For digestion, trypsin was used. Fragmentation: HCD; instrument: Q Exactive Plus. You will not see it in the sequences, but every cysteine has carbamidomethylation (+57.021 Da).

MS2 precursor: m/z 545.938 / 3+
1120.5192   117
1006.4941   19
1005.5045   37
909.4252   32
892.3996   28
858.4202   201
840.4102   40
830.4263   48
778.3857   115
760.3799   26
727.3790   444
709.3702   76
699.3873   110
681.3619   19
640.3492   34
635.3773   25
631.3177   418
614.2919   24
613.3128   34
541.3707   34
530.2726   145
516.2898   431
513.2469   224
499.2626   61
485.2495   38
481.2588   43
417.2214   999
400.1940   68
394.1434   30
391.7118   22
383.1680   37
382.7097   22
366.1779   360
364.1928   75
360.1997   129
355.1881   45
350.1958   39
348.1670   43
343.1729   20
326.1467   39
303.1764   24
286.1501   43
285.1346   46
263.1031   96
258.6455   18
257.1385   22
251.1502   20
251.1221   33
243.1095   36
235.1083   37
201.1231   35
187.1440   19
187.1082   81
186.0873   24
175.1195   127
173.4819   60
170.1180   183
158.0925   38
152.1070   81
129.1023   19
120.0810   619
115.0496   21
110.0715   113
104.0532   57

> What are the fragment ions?
ion	m/z
y1 +R	175.12
y2 +Q	303.18
y3 +G	360.20
y4 +G	417.22
y5 +V	516.29
y5++	258.65
y6 +D	631.32
y7 +F	778.39
y8 +M	909.43
b3 +DLH	366.18
b4 +F	513.25
b5 +K[hydroxyisobutyryl]	727.38
b5++	364.19
b6 +M	858.42
b8 +FD	1120.52
y1-NH3	158.09
y2-NH3	286.15
y3-NH3	343.17
y4-NH3	400.19
y5-NH3	499.26
y6-H2O	613.31
y6-NH3	614.29
y7-H2O	760.38
y8-NH3	892.40
b3-H2O	348.17
b5-H2O	709.37
b5-H2O++	355.19
b6-H2O	840.41
a2	201.12
a4	485.25
a5	699.39
a6	830.43
int(GG)	115.05
int(GQ)	186.09
int(FD-CO)	235.11
int(GGQ)	243.11
int(LH)	251.15
int(HF-CO)	257.14
int(FD)	263.10
int(HF)	285.13
int(MFD)	394.14
imm M	104.05
imm H	110.07
imm F	120.08

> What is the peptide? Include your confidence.
DLHFK[hydroxyisobutyryl]MFDVGGQR 90%

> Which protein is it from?
Guanine nucleotide-binding protein G(i) subunit alpha-1 (Gnai1, B2RSH2), residues 193 to 205 (other genes whose proteins hold it: 1).

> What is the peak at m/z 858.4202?
Ion b6 is the peak at m/z 858.4202: the first 6 residues (DLHFKM), charge 1+.